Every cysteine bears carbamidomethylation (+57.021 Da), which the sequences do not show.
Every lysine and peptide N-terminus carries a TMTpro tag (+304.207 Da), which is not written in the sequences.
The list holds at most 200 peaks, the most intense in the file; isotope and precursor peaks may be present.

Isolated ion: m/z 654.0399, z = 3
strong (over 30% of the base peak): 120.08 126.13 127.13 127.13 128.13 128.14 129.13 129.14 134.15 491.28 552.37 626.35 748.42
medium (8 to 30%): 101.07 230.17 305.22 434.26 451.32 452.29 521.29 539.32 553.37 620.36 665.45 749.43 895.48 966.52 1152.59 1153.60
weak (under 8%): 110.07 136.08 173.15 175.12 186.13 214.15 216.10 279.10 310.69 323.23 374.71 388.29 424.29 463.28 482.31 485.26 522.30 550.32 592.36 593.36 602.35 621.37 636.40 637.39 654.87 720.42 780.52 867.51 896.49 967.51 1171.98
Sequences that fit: {"ESVQFAQSNLTK": 0.99}
Modified residues: only the fixed ones
Formula: C74[13C]14H144N18[15N]4O27
Precursor error: +2.9 ppm
Backbone bonds with an ion: 9 of 11
Protein's organism: Mus musculus
Assigned peaks:
imm. Q 101.07
imm. F 120.08
tag reporter 126.13
tag reporter 127.13
tag reporter 127.13
tag reporter 128.13
tag reporter 128.14
tag reporter 129.13
tag reporter 129.14
tag reporter 134.15
int(QS) 216.10
intact tag 305.22
b1 434.26
y1 451.32
b2 521.29
b2 isotope 522.30
y2 552.37
y2 isotope 553.37
a3 592.36
b3-H2O 602.35
b3 620.36
b3 isotope 621.37
y3 665.45
y10++ 720.42
b4 748.42
b4 isotope 749.43
b5 895.48
b5 isotope 896.49
b6 966.52

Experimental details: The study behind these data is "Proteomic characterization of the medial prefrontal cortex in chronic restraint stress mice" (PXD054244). This one is from Mus musculus. The sample: material: medial prefrontal cortex. Proteins were subjected to digestion with trypsin. Acquired on Orbitrap Fusion Lumos.